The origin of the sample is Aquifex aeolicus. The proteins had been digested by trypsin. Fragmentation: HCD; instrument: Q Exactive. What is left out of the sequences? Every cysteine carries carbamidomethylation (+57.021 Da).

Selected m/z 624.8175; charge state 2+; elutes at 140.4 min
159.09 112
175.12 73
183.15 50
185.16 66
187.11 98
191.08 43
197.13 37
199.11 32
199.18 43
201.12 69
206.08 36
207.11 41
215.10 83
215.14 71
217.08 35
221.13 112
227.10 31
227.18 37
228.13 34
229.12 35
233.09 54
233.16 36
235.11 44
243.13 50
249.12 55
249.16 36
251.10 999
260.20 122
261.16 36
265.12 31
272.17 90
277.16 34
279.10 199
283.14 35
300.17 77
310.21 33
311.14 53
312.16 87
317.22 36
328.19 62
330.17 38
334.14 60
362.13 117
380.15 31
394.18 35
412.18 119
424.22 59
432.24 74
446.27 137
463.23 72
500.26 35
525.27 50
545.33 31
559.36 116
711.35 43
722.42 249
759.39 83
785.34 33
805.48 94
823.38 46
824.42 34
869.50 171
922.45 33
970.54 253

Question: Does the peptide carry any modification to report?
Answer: No, none.

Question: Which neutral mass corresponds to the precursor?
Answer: 1247.620 Da [(m/z − 1.00728) × 2].

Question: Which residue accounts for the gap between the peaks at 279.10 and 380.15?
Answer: That is a gap of 101.05, so it matches threonine (T) (residue mass 101.05).

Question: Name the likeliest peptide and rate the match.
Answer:
1. DYTFYLWIK - 99%

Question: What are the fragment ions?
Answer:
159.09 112 Imm-W
175.12 73 ?
183.15 50 ?
185.16 66 ?
187.11 98 ?
191.08 43 ?
197.13 37 ?
199.11 32 ?
199.18 43 ?
201.12 69 ?
206.08 36 ?
207.11 41 ?
215.10 83 ?
215.14 71 ?
217.08 35 ?
221.13 112 TF-CO internal
227.10 31 ?
227.18 37 ?
228.13 34 ?
229.12 35 ?
233.09 54 ?
233.16 36 ?
235.11 44 ?
243.13 50 ?
249.12 55 TF internal
249.16 36 YL-CO internal
251.10 999 a2
260.20 122 y2
261.16 36 ?
265.12 31 YT internal
272.17 90 LW-CO internal
277.16 34 YL internal
279.10 199 b2
283.14 35 FY-CO internal
300.17 77 LW internal
310.21 33 ?
311.14 53 FY internal
312.16 87 ?
317.22 36 ?
328.19 62 ?
330.17 38 ?
334.14 60 ?
362.13 117 b3-H2O
380.15 31 b3
394.18 35 ?
412.18 119 ?
424.22 59 FYL internal
432.24 74 ?
446.27 137 y3
463.23 72 YLW internal
500.26 35 ?
525.27 50 TFYL internal
545.33 31 ?
559.36 116 y4
711.35 43 ?
722.42 249 y5
759.39 83 ?
785.34 33 b6-H2O
805.48 94 ?
823.38 46 ?
824.42 34 ?
869.50 171 y6
922.45 33 ?
970.54 253 y7

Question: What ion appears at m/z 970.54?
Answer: The annotation at m/z 970.54 is y7, which stands for the last 7 residues (TFYLWIK), charge 1+.

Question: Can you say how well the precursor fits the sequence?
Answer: Computed m/z 624.8186, giving -1.8 ppm error.

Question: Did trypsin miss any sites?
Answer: The peptide contains none.